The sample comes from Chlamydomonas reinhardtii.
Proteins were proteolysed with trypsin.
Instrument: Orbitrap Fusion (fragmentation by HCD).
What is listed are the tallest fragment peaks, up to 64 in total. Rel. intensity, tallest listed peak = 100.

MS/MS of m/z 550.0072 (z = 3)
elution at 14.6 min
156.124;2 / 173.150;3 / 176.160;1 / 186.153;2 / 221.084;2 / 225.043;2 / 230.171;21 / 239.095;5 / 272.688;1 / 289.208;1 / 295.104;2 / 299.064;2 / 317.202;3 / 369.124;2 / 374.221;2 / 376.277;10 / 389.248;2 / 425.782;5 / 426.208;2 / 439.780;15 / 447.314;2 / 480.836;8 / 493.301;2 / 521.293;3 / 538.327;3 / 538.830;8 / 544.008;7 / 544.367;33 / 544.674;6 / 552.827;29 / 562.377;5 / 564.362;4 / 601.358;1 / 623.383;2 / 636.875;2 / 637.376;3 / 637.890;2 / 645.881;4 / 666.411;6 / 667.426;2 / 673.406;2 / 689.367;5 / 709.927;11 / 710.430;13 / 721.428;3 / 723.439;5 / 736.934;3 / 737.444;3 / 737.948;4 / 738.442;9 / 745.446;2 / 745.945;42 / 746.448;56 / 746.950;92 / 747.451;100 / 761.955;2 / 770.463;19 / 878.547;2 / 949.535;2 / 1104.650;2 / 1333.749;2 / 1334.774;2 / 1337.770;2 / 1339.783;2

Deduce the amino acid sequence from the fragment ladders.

The precursor's neutral mass is 1647.000 Da, given m/z 550.0072 and charge 3+.

y series (read from the C-terminus; start 19.018, water plus a proton):
y1 376.277: +357.259 = K(+229.16)
y2 447.314: +71.037 = A
y3 544.367: +97.053 = P
y4 673.406: +129.039 = E
y5 770.463: +97.057 = P
Step from the last y ion to MH+: 877.54 = a gap (residues unknown)

b ions in order from the N-terminus, measured from a proton (1.007):
b1 317.202: +316.195 = S with the terminal +229.16
b2 374.221: +57.019 = G
b3 521.293: +147.072 = F
b4 878.547: +357.254 = K(+229.16)
b6 1104.650: +226.103 = a gap that fits E + P (order open)
Delta mass, final b ion to full peptide (MH+ minus water): 525.35 = a gap (residues unknown)

[TMT6plex]-SGFK[TMT6plex]PEPAK[TMT6plex] matches; calculated mass 1646.996 Da.

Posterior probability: 0.99
What each peak is: 230.171 [intact tag], 272.688 [y3^2+], 289.208 [a1], 317.202 [b1], 374.221 [b2], 376.277 [y1], 439.780 [b4^2+], 447.314 [y2], 493.301 [a3], 521.293 [b3], 544.008 [prec-18^3+], 544.367 [y3], 552.827 [b6^2+], 564.362 [y6^2+], 601.358 [b7^2+], 636.875 [b8^2+], 637.376 [b8^2+ M+1], 637.890 [y7^2+], 666.411 [y8^2+], 673.406 [y4], 770.463 [y5], 878.547 [b4], 1104.650 [b6]